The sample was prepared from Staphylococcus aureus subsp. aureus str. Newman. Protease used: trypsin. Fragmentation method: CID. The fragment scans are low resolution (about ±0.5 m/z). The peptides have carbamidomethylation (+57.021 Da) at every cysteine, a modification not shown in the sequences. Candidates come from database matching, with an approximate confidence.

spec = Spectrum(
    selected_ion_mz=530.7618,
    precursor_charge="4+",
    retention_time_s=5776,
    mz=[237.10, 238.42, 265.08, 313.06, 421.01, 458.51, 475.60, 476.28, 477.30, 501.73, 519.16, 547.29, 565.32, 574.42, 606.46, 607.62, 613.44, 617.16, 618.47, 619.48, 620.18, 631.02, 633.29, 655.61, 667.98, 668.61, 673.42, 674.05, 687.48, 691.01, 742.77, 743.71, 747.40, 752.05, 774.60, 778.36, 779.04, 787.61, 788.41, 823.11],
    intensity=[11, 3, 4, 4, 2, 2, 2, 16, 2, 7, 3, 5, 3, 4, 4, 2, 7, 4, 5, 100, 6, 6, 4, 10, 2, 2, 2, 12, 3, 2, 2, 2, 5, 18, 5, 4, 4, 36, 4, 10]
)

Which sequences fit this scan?
1) TYYHNMVTHLLEAAYQR[Label:13C(6)15N(4)] (99%)

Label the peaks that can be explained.
a2 237.10
b2 265.08
y3 476.28
y3 isotope 477.30
b9++ 574.42
y10++ 606.46
y5 618.47
y15+++ 619.48
y11++ 655.61
y16+++ 674.05
b11++ 687.48
y6 747.40
b12++ 752.05
b13++ 787.61
b14++ 823.11

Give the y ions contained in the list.
y3, y5, y6, y10, y11, y15 and y16.

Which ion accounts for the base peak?
m/z 619.48, ion y15+++, the last 15 residues (YHNMVTHLLEAAYQR), charge 3+.

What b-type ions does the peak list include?
b2, b9, b11, b12, b13 and b14.